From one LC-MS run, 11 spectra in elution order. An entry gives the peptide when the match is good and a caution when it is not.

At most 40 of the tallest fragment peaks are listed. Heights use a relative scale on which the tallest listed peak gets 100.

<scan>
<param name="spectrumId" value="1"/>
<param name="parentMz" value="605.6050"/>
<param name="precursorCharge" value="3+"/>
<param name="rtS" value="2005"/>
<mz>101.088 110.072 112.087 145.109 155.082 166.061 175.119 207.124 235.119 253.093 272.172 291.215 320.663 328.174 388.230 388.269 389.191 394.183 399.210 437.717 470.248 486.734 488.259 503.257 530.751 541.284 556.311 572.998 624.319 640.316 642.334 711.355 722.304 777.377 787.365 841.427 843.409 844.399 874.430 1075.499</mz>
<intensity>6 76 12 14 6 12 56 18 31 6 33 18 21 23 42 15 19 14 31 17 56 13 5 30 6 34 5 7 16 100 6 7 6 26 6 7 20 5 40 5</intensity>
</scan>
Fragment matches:
175.119: y1+
388.230: y3+
503.257: y4+
640.316: y5+
320.663: y5++
777.377: y6+
389.191: y6++
874.430: y7+
437.717: y7++
1075.499: y9+
328.174: b3-H3PO4+
399.210: b4-H3PO4+
470.248: b5-H3PO4+
541.284: b6-H3PO4+
642.334: b7-H3PO4+
722.304: b7-H2O+
843.409: b9-H3PO4+
207.124: internal-PH-CO
235.119: internal-PH
253.093: internal-HD
110.072: imm. H
112.087: imm. R-NH3
145.109: whole tag
Sequence: [iTRAQ4plex]-GGS[Phospho]AAATSNPHHDNVR
Confidence: 0.99
Precursor error: -2.6 ppm; Share of listed intensity explained: 79%; Stretches of unproven order: G1-T7, S8-N9, N14-V15

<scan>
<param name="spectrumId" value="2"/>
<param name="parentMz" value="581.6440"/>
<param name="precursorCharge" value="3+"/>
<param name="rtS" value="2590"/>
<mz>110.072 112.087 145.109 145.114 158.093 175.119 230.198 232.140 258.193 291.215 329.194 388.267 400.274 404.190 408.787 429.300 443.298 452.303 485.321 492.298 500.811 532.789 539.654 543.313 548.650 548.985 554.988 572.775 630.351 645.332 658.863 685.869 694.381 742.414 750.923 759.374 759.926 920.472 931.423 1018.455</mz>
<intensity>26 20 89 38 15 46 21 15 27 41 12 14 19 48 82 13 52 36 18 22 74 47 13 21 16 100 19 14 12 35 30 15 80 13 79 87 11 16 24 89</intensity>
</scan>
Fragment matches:
291.215: y1+
408.787: y4++
258.193: b1+
645.332: b6+
400.274: y4-NH3++
443.298: y5-H3PO4++
500.811: y6-H3PO4++
630.351: y9-H3PO4++
658.863: y10-H3PO4++
694.381: y11-H3PO4++
230.198: a1+
548.985: p-H3PO4+++
112.087: imm. R-NH3
145.109: whole tag
Sequence: [iTRAQ4plex]-LAGSGDDS[Phospho]PK[iTRAQ4plex]RK[iTRAQ4plex]
Confidence: 0.99
Precursor error: +0.7 ppm; Share of listed intensity explained: 47%; Stretches of unproven order: A2-D6, D7-S8, P9-R11

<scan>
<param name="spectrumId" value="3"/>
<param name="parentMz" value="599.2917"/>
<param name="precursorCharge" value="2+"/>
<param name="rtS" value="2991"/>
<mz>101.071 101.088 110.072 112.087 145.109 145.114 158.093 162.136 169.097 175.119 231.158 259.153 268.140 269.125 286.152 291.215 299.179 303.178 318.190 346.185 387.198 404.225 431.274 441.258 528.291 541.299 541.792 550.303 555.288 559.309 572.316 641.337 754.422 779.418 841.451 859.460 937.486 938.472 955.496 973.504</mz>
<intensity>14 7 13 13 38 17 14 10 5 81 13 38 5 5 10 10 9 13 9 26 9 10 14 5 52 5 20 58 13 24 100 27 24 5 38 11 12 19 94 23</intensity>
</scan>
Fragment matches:
175.119: y1+
303.178: y2+
404.225: y3+
572.316: y5+
259.153: b1+
346.185: b2+
158.093: y1-NH3+
286.152: y2-NH3+
387.198: y3-NH3+
555.288: y5-NH3+
641.337: y6-H3PO4+
754.422: y7-H3PO4+
841.451: y8-H3PO4+
441.258: b3-H2O+
528.291: b4-H3PO4+
231.158: a1+
318.190: a2+
431.274: a3+
550.303: p-H3PO4++
169.097: internal-PA
101.071: imm. Q
112.087: imm. R-NH3
145.109: whole tag
Sequence: [iTRAQ4plex]-NSLS[Phospho]PATQR
Confidence: 0.99
Precursor error: +1.3 ppm; Share of listed intensity explained: 68%; Stretches of unproven order: L3-S4, P5-A6

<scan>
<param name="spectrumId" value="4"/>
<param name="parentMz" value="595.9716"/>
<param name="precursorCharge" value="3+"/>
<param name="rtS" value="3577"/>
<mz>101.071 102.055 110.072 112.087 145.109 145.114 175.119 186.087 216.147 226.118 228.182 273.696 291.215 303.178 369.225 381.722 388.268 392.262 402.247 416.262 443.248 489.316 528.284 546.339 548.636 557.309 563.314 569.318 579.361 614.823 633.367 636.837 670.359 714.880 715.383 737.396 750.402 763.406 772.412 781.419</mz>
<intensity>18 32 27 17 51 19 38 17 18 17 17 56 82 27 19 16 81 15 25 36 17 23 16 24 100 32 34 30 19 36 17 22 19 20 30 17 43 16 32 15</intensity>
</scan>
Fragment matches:
291.215: y1+
392.262: y2+
489.316: y3+
546.339: y4+
633.367: y5+
216.147: b1+
303.178: b2+
416.262: b3+
443.248: b7++
636.837: y11-H3PO4++
528.284: b9-H3PO4++
388.268: a3+
563.314: p-H3PO4+++
112.087: imm. R-NH3
145.109: whole tag
Sequence: [iTRAQ4plex]-ASLPTRDTS[Phospho]SGPTK[iTRAQ4plex]
Confidence: 0.65
Runners-up: [iTRAQ4plex]-ASLPTRDT[Phospho]SSGPTK[iTRAQ4plex], probability 0.30

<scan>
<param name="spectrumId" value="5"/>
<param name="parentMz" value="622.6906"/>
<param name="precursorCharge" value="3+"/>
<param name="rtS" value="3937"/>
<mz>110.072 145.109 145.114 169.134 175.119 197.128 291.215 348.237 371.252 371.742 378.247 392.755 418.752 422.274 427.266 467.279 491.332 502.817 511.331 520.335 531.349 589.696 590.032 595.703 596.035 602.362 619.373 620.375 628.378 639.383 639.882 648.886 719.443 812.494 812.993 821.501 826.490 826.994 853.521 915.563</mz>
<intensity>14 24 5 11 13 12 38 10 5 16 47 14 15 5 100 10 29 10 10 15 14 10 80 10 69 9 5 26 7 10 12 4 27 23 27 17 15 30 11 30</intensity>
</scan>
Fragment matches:
291.215: y1+
378.247: y2+
491.332: y3+
620.375: y4+
719.443: y5+
915.563: y7+
531.349: b2+
392.755: b4++
602.362: y4-H2O+
619.373: y10-H3PO4++
853.521: b5-H3PO4+
427.266: b5-H3PO4++
639.383: b9-H3PO4++
590.032: p-H3PO4+++
169.134: internal-PV-CO
197.128: internal-PV
145.109: whole tag
639.882: b9-H3PO4++ isotope
Sequence: [iTRAQ4plex]-NK[iTRAQ4plex]PRS[Phospho]PVVELSK[iTRAQ4plex]
Confidence: 0.99
Precursor error: -0.1 ppm; Share of listed intensity explained: 60%; Stretches of unproven order: N1-K2, P3-R4, P6-V7

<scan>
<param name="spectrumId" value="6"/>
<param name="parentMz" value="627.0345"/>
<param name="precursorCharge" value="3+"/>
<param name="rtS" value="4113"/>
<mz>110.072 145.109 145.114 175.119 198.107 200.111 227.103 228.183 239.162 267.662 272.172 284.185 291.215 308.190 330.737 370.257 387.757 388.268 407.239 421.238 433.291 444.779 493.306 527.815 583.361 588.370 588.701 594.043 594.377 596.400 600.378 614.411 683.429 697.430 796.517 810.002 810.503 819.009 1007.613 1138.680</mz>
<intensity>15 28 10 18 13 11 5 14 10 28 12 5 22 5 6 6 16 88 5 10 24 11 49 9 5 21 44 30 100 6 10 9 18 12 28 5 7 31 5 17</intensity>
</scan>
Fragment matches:
291.215: y1+
388.268: y2+
330.737: y3++
387.757: y4++
444.779: y5++
493.306: y6++
614.411: b4+
370.257: y2-H2O+
527.815: y7-H3PO4++
596.400: b4-H2O+
796.517: b6-H3PO4+
1007.613: b8-H3PO4+
697.430: b10-H3PO4++
594.377: p-H3PO4+++
145.109: whole tag
Sequence: [iTRAQ4plex]-RLVTIS[Phospho]PNNK[iTRAQ4plex]PK[iTRAQ4plex]
Confidence: 0.99
Precursor error: -0.0 ppm; Share of listed intensity explained: 51%; Stretches of unproven order: R1-T4, I5-S6

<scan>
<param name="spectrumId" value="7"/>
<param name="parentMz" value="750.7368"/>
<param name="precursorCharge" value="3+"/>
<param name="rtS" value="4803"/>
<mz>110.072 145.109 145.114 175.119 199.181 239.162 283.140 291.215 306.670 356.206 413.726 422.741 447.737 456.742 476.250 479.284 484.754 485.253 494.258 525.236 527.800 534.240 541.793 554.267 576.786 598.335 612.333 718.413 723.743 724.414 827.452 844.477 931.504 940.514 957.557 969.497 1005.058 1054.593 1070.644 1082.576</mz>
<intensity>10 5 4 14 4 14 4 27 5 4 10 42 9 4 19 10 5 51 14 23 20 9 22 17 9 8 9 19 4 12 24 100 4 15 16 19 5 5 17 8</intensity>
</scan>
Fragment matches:
291.215: y1+
844.477: y6+
422.741: y6++
957.557: y7+
479.284: y7++
1070.644: y8+
534.240: b8++
827.452: y6-NH3+
612.333: b4-H3PO4+
306.670: b4-H3PO4++
356.206: b5-H3PO4++
456.742: b7-H3PO4++
969.497: b8-H3PO4+
485.253: b8-H3PO4++
525.236: b8-H2O++
1082.576: b9-H3PO4+
541.793: b9-H3PO4++
598.335: b10-H3PO4++
931.504: b16-H3PO4++
283.140: internal-PAN
554.267: internal-PANRD
145.109: whole tag
Sequence: [iTRAQ4plex]-RQNS[Phospho]VNSGILLPANRDK[iTRAQ4plex]
Confidence: 0.99
Precursor error: +0.0 ppm; Share of listed intensity explained: 69%; Stretches of unproven order: R1-G8, P12-D16

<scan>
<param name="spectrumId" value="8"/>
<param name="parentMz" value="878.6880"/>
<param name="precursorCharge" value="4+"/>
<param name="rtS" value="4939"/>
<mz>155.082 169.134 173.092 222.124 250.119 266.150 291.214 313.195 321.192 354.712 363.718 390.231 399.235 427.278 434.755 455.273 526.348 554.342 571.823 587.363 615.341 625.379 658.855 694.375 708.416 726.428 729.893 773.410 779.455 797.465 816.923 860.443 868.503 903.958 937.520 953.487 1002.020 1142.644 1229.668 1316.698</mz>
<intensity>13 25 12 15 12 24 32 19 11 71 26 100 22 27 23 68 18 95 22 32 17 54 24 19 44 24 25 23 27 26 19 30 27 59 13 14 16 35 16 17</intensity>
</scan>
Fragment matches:
291.214: y1+
587.363: y5+
1142.644: y11+
571.823: y11++
1229.668: y12+
615.341: y12++
1316.698: y13+
658.855: y13++
694.375: y14++
729.893: y15++
773.410: y16++
816.923: y17++
860.443: y18++
903.958: y19++
953.487: y20++
1002.020: y21++
455.273: b4+
554.342: b5+
625.379: b6+
726.428: b7+
797.465: b8+
868.503: b9+
321.192: y6-NH3++
708.416: b7-H2O+
779.455: b8-H2O+
937.520: b10-H2O+
427.278: a4+
526.348: a5+
155.082: internal-GP
173.092: internal-AT
Sequence: [iTRAQ4plex]-GGPVVATAASTAGGTS[Phospho]PVSSSSAASSPSSGRAPGAAK[iTRAQ4plex]
Confidence: 0.50
Runners-up: [iTRAQ4plex]-GGPVVATAAS[Phospho]TAGGTSPVSSSSAASSPSSGRAPGAAK[iTRAQ4plex], probability 0.30; [iTRAQ4plex]-GGPVVATAAST[Phospho]AGGTSPVSSSSAASSPSSGRAPGAAK[iTRAQ4plex], probability 0.05; [iTRAQ4plex]-GGPVVATAASTAGGT[Phospho]SPVSSSSAASSPSSGRAPGAAK[iTRAQ4plex], probability 0.05

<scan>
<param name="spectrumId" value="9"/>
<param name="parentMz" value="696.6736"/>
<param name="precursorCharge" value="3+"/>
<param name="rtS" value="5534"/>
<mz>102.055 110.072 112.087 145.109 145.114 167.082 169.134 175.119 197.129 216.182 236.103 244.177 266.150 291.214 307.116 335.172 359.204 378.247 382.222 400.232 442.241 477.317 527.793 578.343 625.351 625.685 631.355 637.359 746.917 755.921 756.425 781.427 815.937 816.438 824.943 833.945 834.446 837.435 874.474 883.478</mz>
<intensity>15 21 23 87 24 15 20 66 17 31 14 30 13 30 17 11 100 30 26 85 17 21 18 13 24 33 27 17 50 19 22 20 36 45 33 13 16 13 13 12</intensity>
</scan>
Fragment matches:
175.119: y1+
359.204: y3+
244.177: b1+
442.241: y4-H3PO4+
527.793: y9-H3PO4++
746.917: y13-H3PO4++
400.232: b3-H3PO4+
216.182: a1+
102.055: imm. E
112.087: imm. R-NH3
145.109: whole tag
Sequence: [iTRAQ4plex]-VSS[Phospho]PVLETVQQRT[Phospho]PSR
Confidence: 0.80
Runners-up: [iTRAQ4plex]-VS[Phospho]SPVLETVQQRT[Phospho]PSR, probability 0.05; another sequence or form, probability 0.15

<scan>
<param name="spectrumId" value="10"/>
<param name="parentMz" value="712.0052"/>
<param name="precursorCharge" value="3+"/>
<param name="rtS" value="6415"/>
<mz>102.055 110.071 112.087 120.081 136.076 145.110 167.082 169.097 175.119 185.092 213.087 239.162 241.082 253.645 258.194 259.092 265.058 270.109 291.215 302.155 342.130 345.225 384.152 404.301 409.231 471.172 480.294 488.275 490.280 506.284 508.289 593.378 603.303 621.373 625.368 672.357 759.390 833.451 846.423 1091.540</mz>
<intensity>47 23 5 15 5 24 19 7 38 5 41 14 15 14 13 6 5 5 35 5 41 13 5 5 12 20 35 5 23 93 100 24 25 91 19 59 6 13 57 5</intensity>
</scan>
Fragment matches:
175.119: y1+
409.231: y3+
506.284: y4+
253.645: y4++
258.194: b1+
345.225: b2+
508.289: b3+
621.373: b4+
833.451: b6+
1091.540: b8+
488.275: y4-H2O+
672.357: y6-H3PO4+
759.390: y7-H3PO4+
846.423: y8-H3PO4+
490.280: b3-H2O+
480.294: a3+
593.378: a4+
167.082: internal-SP-H2O
185.092: internal-SP
213.087: internal-PD
241.082: internal-EE-H2O
259.092: internal-EE
265.058: internal-PS[Phospho]
342.130: internal-PDE
471.172: internal-PDEE
102.055: imm. E
110.071: imm. H
112.087: imm. R-NH3
136.076: imm. Y
145.110: whole tag
Sequence: [iTRAQ4plex]-ISYIPDEEVSSPS[Phospho]PPHR
Confidence: 0.98
Precursor error: +1.7 ppm; Share of listed intensity explained: 86%; Stretches of unproven order: P5-D6, V9-S13, P15-H16

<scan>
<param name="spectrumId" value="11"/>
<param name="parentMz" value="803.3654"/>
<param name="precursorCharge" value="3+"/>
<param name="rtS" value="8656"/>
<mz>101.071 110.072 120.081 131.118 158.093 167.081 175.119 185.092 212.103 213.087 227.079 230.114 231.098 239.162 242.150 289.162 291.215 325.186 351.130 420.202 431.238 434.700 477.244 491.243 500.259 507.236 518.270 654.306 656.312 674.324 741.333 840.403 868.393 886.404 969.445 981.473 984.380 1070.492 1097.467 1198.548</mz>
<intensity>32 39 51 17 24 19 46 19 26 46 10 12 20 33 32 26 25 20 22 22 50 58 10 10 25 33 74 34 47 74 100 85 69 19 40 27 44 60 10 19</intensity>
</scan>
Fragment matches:
175.119: y1+
289.162: y3+
420.202: y4+
507.236: y5+
654.306: y6+
741.333: y7+
840.403: y8+
969.445: y9+
1070.492: y10+
1198.548: y11+
431.238: b3+
518.270: b4+
984.380: b8+
1097.467: b9+
158.093: y1-NH3+
500.259: b4-H2O+
674.324: b6-H3PO4+
886.404: b8-H3PO4+
185.092: internal-PD-CO
212.103: internal-QT-H2O
213.087: internal-PD
230.114: internal-QT
231.098: internal-TE
242.150: internal-LQ
101.071: imm. Q
120.081: imm. F
Sequence: [iTRAQ4plex]-ASQSSS[Phospho]PDILQTEVSFSMGGR
Confidence: 0.55
Runners-up: [iTRAQ4plex]-ASQSS[Phospho]SPDILQTEVSFSMGGR, probability 0.40

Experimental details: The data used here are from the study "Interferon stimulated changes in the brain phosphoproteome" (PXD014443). Sample origin: Mus musculus. Urea/thiourea lysis, reduction/alkylation, trypsin digestion, 4-plex iTRAQ labelling, phosphopeptide enrichment into single, multi and non-phosphorylated pools, offline HILIC fractionation (10 fractions), DDA on Q Exactive Plus. Sample conditions: material: primary astrocytes; extract: singly phosphorylated peptides; fraction: 2. Proteolysis: trypsin.